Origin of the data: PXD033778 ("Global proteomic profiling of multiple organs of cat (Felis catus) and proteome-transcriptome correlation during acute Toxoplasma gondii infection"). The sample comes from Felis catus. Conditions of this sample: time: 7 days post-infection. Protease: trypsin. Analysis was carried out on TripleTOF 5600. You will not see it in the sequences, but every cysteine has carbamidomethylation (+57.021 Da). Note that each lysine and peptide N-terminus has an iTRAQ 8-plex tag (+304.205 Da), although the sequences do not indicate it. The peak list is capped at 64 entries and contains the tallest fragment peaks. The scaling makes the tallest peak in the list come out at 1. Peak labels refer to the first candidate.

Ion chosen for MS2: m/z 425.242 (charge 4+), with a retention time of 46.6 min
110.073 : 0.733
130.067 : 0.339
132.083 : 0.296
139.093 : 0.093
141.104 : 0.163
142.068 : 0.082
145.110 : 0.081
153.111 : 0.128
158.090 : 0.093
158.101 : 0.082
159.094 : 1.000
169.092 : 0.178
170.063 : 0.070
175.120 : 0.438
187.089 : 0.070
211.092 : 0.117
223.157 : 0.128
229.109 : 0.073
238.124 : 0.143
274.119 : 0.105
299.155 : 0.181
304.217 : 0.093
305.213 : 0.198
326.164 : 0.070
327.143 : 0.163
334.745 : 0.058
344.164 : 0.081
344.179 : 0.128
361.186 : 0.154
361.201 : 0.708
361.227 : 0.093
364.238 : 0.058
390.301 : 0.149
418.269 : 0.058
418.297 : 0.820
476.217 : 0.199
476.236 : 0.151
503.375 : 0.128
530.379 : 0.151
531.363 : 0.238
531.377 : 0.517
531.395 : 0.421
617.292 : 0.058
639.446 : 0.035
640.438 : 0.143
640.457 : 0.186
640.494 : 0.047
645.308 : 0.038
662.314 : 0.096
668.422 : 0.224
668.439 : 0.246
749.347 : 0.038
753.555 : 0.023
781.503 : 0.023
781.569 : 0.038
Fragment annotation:
mz,ion
175.120,y1
361.201,y2
476.217,y3
662.314,y4
749.347,y5
418.297,b1
531.377,b2
668.439,b3
158.090,y1-NH3
344.179,y2-NH3
390.301,a1
640.438,a3
274.119,int SW
364.238,int LHL
110.073,H immonium
159.094,W immonium
305.213,intact tag
Leading candidate: LLHLPASWDWR
Conf.: secure, 99%
Runners-up: none in contention
Explained intensity: 54%
Bond coverage: 8 of 10
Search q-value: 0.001
From protein: Dipeptidyl peptidase 1 (CTSC, A0ABI7Y3X7)
Taxon: Felis catus
Stretches of unproven order: L4-A6